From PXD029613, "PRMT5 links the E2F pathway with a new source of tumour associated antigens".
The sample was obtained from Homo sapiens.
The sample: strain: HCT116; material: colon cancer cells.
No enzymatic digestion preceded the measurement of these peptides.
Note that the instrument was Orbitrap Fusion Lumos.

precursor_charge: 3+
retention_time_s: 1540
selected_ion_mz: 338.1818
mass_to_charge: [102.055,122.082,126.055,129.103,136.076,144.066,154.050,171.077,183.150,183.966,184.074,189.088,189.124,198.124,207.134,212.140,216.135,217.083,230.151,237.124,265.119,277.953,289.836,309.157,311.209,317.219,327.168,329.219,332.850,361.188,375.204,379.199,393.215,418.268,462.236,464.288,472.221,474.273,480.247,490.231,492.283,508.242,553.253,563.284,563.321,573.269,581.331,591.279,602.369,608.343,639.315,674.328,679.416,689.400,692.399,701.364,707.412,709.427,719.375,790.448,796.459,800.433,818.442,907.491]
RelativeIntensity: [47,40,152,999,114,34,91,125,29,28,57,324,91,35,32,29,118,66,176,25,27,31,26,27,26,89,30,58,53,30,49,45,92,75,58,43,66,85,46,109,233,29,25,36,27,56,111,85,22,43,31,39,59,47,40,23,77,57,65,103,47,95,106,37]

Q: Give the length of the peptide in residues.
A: 9 residues long.

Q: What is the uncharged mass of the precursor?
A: 1011.524 Da = 3 × (m/z − 1.00728).

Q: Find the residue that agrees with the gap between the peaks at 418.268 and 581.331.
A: The residue mass of tyrosine (Y) is 163.063, which matches the gap of 163.063.

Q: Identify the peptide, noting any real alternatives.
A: SESKYTKVA
Match probability: 0.99

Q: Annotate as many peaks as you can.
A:
* 102.055 = imm(E)
* 136.076 = imm(Y)
* 189.088 = a2
* 189.124 = y2
* 217.083 = b2
* 311.209 = internal-TKV-H2O
* 317.219 = y3
* 329.219 = internal-TKV
* 361.188 = internal-SKY-H2O
* 375.204 = internal-KYT-H2O
* 379.199 = internal-SKY
* 393.215 = internal-KYT
* 418.268 = y4
* 480.247 = internal-SKYT
* 492.283 = internal-YTKV
* 508.242 = internal-ESKY
* 563.321 = y5-H2O
* 581.331 = y5
* 692.399 = y6-NH3
* 709.427 = y6
* 796.459 = y7
* 907.491 = y8-H2O

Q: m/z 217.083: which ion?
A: That's b2 at m/z 217.083, in other words the first 2 residues (SE), charge 1+.

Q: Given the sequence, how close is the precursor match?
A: That is an error of -0.1 ppm, since the calculated m/z is 338.1818.

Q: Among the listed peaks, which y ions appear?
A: y2, y3, y4, y5, y6 and y7.

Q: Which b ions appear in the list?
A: b2.